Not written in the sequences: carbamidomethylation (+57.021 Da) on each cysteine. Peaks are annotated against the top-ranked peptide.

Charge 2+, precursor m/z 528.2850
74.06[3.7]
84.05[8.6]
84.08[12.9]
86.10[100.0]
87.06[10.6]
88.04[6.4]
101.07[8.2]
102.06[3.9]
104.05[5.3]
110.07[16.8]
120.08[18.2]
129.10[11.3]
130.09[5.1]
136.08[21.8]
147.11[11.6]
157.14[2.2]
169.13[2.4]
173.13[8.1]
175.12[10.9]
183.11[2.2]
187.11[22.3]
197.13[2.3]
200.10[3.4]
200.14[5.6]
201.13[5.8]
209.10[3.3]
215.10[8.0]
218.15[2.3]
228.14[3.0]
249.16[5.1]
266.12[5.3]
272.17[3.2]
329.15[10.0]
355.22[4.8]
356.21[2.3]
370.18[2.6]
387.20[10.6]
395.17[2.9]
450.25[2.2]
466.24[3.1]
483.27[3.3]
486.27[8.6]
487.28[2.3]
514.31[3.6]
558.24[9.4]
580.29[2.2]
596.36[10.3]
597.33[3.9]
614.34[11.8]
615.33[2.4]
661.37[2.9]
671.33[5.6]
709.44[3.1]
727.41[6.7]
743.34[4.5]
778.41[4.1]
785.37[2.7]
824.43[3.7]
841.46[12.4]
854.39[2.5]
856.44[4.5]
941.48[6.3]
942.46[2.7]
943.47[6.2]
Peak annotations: 175.12 is y1 | 387.20 is y3 | 486.27 is y4 | 614.34 is y5 | 727.41 is y6 | 841.46 is y7 | 215.10 is b2 | 329.15 is b3 | 370.18 is y3-17 | 824.43 is y7-17 | 88.04 is a1 | 187.11 is a2 | 169.13 is internal VP-28 | 197.13 is internal VP | 200.14 is internal NL-28 | 228.14 is internal NL | 84.05 is Imm-Q-17 | 86.10 is Imm-L/I | 87.06 is Imm-N | 101.07 is Imm-Q
Peptide call: DVNLQVPDR, confident, 99%
Formula: C44H74N14O16 | Theoretical neutral mass: 1054.5407 Da | Precursor error: +13.9 ppm | Share of listed intensity explained: 51% | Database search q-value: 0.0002 | Taxon: Homo sapiens

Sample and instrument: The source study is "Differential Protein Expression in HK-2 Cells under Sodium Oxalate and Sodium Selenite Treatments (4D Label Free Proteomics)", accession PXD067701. Taxonomy: Homo sapiens. Enzyme used for proteolysis: trypsin. For these measurements the instrument was Q Exactive and fragmentation was done by HCD.